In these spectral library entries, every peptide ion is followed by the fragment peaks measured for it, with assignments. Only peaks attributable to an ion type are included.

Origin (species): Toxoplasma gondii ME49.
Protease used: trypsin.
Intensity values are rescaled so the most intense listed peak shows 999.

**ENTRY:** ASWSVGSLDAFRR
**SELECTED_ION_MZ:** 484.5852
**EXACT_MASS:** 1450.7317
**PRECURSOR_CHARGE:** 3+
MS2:
158.093[21] y_1-NH3
159.076[115] b_2
159.092[332] immonium W
159.113[28] internal SV-CO
175.119[99] y_1
187.108[23] internal SV
229.119[31] internal LD
246.124[80] internal SW-CO
256.108[40] internal SW-H2O
274.119[30] internal SW
275.166[117] y_4^2
327.145[65] b_3-H2O
345.155[21] b_3
389.222[30] y_6^2
432.738[29] y_7^2
461.248[301] y_8^2
510.783[356] y_9^2
545.294[49] y_10-H2O^2
549.325[47] y_4
554.299[999] y_10^2
638.334[75] y_11-H2O^2
638.824[56] y_11-NH3^2
647.339[699] y_11^2
681.848[67] y_12-H2O^2
690.853[229] y_12^2
904.462[37] y_8-NH3
Confidence: high, 99%

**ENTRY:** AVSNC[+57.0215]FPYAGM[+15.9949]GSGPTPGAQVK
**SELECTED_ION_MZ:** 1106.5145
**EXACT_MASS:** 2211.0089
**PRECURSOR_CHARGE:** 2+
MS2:
171.113[56] b_2
354.177[41] b_4-H2O
362.112[92] internal SNC[+57.0215]
372.186[56] b_4
374.239[57] y_3
532.219[99] b_5
599.351[559] y_6
651.294[43] a_6
662.260[78] b_6-NH3
679.286[101] b_6
767.371[302] y_16^2
797.450[55] y_8
840.905[115] y_17^2
854.474[181] y_9
939.411[40] b_8
992.430[64] b_9-H2O
998.528[137] y_11
1021.457[71] y_20^2
1067.465[40] b_10
1074.511[46] precursor-CH4SO^2
1097.506[105] precursor-H2O^2
1138.586[99] y_13-CH4SO
1184.569[46] y_13-H2O
1202.583[353] y_13
1273.622[222] y_14
1436.683[121] y_15
1469.740[224] y_16-CH4SO
1515.728[41] y_16-H2O
1533.736[999] y_16
1680.808[174] y_17
Confidence: high, 99%

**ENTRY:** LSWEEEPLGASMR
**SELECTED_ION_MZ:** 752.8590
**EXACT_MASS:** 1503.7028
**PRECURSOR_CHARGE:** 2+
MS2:
159.091[508] immonium W
175.119[116] y_1
201.123[96] b_2
393.191[156] y_3
516.246[80] b_4
521.251[146] y_5
731.385[999] y_7
860.430[250] y_8
989.473[454] y_9
1118.521[409] y_10
Confidence: high, 99%

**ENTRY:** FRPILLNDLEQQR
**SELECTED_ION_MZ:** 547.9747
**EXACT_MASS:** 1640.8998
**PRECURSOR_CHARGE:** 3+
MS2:
175.118[186] y_1
303.180[197] y_2
370.744[91] b_6^2
431.233[424] y_3
514.314[200] b_4
560.279[929] y_4
599.402[126] a_5
627.398[999] b_5
673.358[334] y_5
740.481[348] b_6
788.389[411] y_6
902.433[436] y_7
969.550[401] b_8
Confidence: high, 99%

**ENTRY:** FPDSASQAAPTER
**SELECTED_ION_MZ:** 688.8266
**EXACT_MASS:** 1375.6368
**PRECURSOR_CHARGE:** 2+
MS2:
360.161[547] b_3
430.216[302] y_8^2
573.300[818] y_5
644.332[749] y_6
679.824[931] precursor-H2O^2
772.393[316] y_7
859.428[999] y_8
930.466[343] y_9
1017.497[872] y_10
1132.525[810] y_11
Confidence: high, 99%

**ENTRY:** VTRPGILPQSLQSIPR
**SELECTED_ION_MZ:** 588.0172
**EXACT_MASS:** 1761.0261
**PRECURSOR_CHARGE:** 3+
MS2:
175.118[194] y_1
272.172[193] y_2
357.224[114] b_3
472.288[351] y_4
504.286[115] y_9-H2O^2
513.287[591] y_9^2
600.347[481] y_5
737.465[999] b_7
800.469[587] y_7
928.522[123] y_8
1025.570[209] y_9
Confidence: high, 99%